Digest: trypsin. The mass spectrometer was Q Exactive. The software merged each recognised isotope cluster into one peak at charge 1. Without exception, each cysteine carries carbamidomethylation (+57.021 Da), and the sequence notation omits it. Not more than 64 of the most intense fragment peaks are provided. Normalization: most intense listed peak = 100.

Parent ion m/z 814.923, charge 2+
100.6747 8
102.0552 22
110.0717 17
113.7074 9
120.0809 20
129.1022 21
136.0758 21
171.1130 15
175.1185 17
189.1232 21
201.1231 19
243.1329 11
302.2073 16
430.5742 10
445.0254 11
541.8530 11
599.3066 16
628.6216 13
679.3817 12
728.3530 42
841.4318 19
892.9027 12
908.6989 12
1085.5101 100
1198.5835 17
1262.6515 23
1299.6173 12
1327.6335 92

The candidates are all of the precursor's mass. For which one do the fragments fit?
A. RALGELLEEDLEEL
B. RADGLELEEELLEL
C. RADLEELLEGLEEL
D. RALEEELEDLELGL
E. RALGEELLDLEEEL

Final answer: D, RALEEELEDLELGL. In terms of matched b and y ions, the counts are 0 for A, 0 for B, 0 for C, 8 for D and 0 for E.

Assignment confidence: 0.99
Marked peaks: y2 189.1232, y3 302.2073, b5 599.3066, b6 728.3530, b7 841.4318, b9 1085.5101, b10 1198.5835, b11 1327.6335, y2-H2O 171.1130, internal LE 243.1329, imm(E) 102.0552